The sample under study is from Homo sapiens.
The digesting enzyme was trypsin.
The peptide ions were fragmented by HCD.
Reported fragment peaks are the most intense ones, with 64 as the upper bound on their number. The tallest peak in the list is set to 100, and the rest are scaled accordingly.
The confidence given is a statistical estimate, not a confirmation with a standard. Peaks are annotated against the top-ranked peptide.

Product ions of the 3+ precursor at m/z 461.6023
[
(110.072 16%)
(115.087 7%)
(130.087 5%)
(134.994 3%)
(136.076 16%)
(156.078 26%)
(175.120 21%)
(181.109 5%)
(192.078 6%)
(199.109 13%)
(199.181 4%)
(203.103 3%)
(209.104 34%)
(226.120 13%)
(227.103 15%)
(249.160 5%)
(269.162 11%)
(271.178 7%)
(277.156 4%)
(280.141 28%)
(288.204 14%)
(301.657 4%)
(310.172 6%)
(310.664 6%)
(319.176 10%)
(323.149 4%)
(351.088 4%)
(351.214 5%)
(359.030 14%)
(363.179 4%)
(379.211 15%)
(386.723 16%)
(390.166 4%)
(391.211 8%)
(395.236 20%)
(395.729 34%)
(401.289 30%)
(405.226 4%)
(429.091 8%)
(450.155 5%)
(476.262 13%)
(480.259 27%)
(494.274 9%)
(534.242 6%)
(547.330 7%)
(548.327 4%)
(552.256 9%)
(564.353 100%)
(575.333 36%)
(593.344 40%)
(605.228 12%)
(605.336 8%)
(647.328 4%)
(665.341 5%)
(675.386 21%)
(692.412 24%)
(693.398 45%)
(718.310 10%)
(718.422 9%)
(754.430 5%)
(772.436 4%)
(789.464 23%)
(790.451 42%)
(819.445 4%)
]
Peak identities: 564.353 y4 | 693.398 y5 | 790.451 y6 | 593.344 b6 | 575.333 b6-H2O | 209.104 b2 | 395.729 y6^2+ | 401.289 y3 | 280.141 b3 | 480.259 b5 | 175.120 y1 | 110.072 immonium H | 136.076 immonium Y | 227.103 int PQ(deam) | 379.211 b4 | 288.204 y2 | 199.109 int PQ(deam)-CO | 547.330 y4-NH3 | 271.178 y2-NH3 | 181.109 a2 | 249.160 int YL-CO | 351.214 a4 | 277.156 int YL | 390.166 int PQ(deam)Y | 819.445 b8
Top candidate: AHAVTLPQ(deam)YLIR
Posterior probability: 95%
Lower-ranked matches: AHAVTLPQYLIR picked at isotope +1 - 5%
The extra dalton could be deamidation or an isotope peak.
Modifications: deamidation on Q8 | Monoisotopic mass: 1381.7718 Da | Cleavages seen: 10 of 11 | Protein match: Protein tyrosine phosphatase domain-containing protein 1 (PTPDC1, A2A3K4) | Protein positions: 258-269 | Precursor neutral mass: 1381.785 Da